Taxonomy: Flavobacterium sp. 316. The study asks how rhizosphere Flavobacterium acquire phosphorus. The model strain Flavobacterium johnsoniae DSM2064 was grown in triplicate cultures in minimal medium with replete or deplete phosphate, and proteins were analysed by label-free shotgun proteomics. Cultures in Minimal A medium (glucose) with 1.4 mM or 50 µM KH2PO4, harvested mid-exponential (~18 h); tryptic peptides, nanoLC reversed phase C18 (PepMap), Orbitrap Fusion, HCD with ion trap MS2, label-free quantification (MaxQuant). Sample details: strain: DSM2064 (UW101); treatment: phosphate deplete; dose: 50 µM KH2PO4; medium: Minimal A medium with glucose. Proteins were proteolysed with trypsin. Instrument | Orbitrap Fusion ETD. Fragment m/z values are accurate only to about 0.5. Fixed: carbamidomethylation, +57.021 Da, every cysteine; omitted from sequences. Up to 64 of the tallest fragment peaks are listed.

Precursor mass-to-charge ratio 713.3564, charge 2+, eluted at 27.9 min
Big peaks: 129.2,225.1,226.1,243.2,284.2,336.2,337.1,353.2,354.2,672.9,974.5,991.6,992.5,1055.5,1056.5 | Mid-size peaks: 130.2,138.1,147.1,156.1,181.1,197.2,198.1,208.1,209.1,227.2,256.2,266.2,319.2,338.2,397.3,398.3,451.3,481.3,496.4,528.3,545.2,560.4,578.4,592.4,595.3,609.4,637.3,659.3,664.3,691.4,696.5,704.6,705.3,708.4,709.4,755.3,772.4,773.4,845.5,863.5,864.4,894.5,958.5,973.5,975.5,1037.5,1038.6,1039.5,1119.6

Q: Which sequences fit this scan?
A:
#1 QNKPWLNM(+15.99)NHK, very high

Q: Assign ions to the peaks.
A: y1 at 147.1 | y2 at 284.2 | y3 at 398.3 | y4 at 545.2 | y5 at 659.3 | y6 at 772.4 | y7 at 958.5 | y8 at 1055.5 | y9²⁺ at 592.4 | b2 at 243.2 | y1-H2O at 129.2 | y2-H2O at 266.2 | y6-NH3 at 755.3 | y8-H2O at 1037.5 | y8-NH3 at 1038.6 | b2-H2O at 225.1 | b2-NH3 at 226.1 | b3-H2O at 353.2 | b4-NH3 at 451.3 | b5-NH3 at 637.3 | b7-H2O at 863.5 | precursor-H2O²⁺ at 704.6 | y6 M+1 at 773.4 | y8-NH3 M+1 at 1039.5 | y8 M+1 at 1056.5

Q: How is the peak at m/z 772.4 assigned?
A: The peak at m/z 772.4 belongs to y6, i.e. the last 6 residues (LNMNHK), charge 1+.

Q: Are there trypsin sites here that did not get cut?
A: None.

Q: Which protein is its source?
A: Lipoprotein (NU08_3932, A0A444VUB9, Flavobacterium anhuiense), residues 404 to 414; the same sequence is also encoded elsewhere (other genes: 2).

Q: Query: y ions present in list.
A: y1, y2, y3, y4, y5, y6, y7, y8 and y9.